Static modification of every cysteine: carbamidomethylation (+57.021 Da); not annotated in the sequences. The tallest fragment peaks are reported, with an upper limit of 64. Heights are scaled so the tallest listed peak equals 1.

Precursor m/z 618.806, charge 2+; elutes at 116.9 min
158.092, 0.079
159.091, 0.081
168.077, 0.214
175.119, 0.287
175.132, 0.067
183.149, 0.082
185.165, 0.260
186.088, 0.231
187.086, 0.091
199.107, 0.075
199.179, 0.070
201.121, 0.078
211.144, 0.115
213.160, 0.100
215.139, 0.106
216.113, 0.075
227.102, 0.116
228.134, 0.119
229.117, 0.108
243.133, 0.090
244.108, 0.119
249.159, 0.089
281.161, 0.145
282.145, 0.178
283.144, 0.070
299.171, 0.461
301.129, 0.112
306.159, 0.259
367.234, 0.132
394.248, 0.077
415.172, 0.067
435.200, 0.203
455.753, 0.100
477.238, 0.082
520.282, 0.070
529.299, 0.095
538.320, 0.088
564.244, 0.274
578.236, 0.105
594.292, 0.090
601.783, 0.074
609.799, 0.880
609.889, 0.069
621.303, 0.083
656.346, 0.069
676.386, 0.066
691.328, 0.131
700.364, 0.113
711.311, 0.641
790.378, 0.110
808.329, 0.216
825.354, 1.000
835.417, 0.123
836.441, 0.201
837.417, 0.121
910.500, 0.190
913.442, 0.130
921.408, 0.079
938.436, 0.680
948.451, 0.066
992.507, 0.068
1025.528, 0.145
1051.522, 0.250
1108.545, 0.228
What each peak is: 175.119 y1; 306.159 y2; 435.200 y3; 564.244 y4; 711.311 y5; 825.354 y6; 938.436 y7; 1051.522 y8; 1108.545 y9; 186.088 b2; 299.171 b3; 808.329 y6-NH3; 921.408 y7-NH3; 168.077 b2-H2O; 281.161 b3-H2O; 282.145 b3-NH3; 394.248 b4-H2O; 656.346 b6-NH3; 913.442 b8-H2O; 158.092 a2; 609.799 p-H2O 2+; 228.134 internal LN
ID: QGLLNFEEMR, 0.99
Elemental formula: C53H85N15O17S
Calculated monoisotopic mass: 1235.5969 Da
Explained intensity: 61%
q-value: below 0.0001

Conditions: The sample under study is from Aquifex aeolicus. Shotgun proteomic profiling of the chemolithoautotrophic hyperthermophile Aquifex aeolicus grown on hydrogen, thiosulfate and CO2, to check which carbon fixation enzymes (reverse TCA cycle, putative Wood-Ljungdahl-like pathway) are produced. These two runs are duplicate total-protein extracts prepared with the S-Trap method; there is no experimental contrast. Conditions of this sample: strain: VF5; material: cells; medium: SME mineral medium with thiosulfate under H2/CO2; time: late exponential phase; extract: total protein extract (5% SDS), S-Trap digestion. Cleaved with trypsin. Peptides were fragmented with HCD and the spectra were recorded on Q Exactive.